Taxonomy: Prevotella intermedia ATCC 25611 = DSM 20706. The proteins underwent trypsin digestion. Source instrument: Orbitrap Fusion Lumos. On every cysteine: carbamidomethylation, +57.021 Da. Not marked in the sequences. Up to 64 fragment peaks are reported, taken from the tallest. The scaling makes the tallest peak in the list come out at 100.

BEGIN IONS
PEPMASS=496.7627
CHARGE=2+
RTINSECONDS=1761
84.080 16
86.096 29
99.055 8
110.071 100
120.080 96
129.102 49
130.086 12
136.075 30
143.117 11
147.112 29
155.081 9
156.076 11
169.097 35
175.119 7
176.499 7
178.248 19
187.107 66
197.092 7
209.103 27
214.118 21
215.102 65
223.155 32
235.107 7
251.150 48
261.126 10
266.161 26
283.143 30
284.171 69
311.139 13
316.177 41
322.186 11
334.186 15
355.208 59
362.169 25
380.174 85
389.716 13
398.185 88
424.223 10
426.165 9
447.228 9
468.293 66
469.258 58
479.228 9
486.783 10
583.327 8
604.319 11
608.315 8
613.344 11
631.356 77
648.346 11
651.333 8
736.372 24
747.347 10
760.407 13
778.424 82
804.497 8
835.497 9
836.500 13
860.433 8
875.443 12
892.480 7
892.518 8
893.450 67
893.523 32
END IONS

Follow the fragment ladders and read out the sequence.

The precursor sits at m/z 496.7627 with charge 2+, so the neutral mass is 991.511 Da.

y ions, from the C-terminus, starting at water plus a proton (19.018):
y1 147.112: +128.094 = K
y2 284.171: +137.059 = H
y3 355.208: +71.037 = A
y4 468.293: +113.085 = L/I
y5 631.356: +163.063 = Y
y6 778.424: +147.068 = F
y7 893.450: +115.026 = maybe D
What remains between the final y ion and the whole peptide (MH+)? 99.07 = V

b-ion series, N-terminus onward, starting at 1.007 (a proton):
b2 215.102: +214.095 = a gap that fits D + V (order open)
b3 362.169: +147.067 = F

Together the steps give V<gap 115.026>FYLAHK, with each open stretch written as its mass. Mass does not tell L from I, so L stands for either.

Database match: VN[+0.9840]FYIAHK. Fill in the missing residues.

Gap 115.026 -> N[+0.9840] (115.027)
The whole peptide comes to 991.513 Da, against 991.511 measured.

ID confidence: 99%
Ion assignments: 110.071 = immonium H, 120.080 = immonium F, 778.424 = y6, 631.356 = y5, 284.171 = y2, 893.450 = y7, 187.107 = a2, 468.293 = y4, 215.102 = b2, 355.208 = y3, 129.102 = y1-H2O, 283.143 = internal-FY-CO, 136.075 = immonium Y, 86.096 = immonium L/I, 147.112 = y1, 209.103 = internal-AH, 266.161 = y2-H2O, 362.169 = b3, 84.080 = immonium K-NH3, 389.716 = y6++, 311.139 = internal-FY, 130.086 = y1-NH3, 322.186 = internal-IAH, 424.223 = internal-FYI, 447.228 = y7++, 426.165 = internal-N[+0.9840]FY, 197.092 = b2-H2O